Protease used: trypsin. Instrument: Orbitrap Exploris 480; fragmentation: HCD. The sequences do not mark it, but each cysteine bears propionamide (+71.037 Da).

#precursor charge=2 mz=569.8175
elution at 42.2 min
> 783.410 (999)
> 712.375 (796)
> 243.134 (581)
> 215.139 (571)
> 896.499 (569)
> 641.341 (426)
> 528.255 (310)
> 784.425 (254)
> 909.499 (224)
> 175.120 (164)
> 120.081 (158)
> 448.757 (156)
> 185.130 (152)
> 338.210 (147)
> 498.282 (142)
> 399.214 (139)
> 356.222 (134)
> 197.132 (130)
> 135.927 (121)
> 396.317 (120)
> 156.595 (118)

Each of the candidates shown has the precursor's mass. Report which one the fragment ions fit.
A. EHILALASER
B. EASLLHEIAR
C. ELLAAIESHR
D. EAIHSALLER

C, which is ELLAAIESHR.

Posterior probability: 0.99
Interpreted peaks:
| m/z | ion |
|---|---|
| 175.12 | y1 |
| 185.13 | internal LA |
| 215.14 | a2 |
| 243.13 | b2 |
| 338.21 | b3-H2O |
| 356.22 | b3 |
| 399.21 | y3 |
| 448.76 | y8²⁺ |
| 528.26 | y4 |
| 641.34 | y5 |
| 712.38 | y6 |
| 783.41 | y7 |
| 896.50 | y8 |